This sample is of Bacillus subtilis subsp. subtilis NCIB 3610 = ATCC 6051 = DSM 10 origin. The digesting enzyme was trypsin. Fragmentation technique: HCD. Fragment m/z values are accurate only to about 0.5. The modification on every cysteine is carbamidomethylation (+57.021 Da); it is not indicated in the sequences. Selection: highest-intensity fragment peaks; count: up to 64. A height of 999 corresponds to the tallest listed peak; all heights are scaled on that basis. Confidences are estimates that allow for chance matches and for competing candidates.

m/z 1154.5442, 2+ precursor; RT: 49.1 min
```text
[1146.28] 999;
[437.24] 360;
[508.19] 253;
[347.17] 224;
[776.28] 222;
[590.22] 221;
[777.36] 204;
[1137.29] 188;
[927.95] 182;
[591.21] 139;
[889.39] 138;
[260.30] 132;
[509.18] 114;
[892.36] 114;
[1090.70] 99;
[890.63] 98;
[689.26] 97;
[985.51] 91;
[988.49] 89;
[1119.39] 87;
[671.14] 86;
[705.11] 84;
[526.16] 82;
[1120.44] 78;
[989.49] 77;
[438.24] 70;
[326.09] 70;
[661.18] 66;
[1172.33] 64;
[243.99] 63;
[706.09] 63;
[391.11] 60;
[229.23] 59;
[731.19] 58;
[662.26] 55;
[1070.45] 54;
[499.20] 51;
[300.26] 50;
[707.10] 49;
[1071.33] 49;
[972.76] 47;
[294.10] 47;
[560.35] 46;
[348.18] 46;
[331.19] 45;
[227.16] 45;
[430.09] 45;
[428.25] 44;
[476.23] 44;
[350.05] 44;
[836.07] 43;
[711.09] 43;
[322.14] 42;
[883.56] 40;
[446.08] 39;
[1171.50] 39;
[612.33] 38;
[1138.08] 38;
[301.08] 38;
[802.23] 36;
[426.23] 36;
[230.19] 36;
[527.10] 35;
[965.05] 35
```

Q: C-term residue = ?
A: Lysine, written K.

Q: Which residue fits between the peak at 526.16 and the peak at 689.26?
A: They sit 163.10 apart, and that matches tyrosine (Y) (residue mass 163.06).

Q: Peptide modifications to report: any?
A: Nope.

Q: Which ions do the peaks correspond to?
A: 260.30 [y2 +LK], 347.17 [y3 +S], 476.23 [y4 +E], 590.22 [y5 +N], 776.28 [y7 +AD], 889.39 [y8 +I], 988.49 [y9 +V], 1119.39 [y10 +M], 560.35 [y10²⁺], 892.36 [y15²⁺], 227.16 [b2 +EP], 526.16 [b5 +IDA], 689.26 [b6 +Y], 322.14 [b3-H2O], 437.24 [b4-H2O], 508.19 [b5-H2O], 671.14 [b6-H2O], 1070.45 [b9-H2O], 1171.50 [b10-H2O], 1146.28 [p-NH3²⁺], 438.24 [b4-H2O iso1], 509.18 [b5-H2O iso1], 527.10 [b5 iso1]

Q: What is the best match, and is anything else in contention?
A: EPIDAYFDHTMVIADNESLK
Reliability: very strong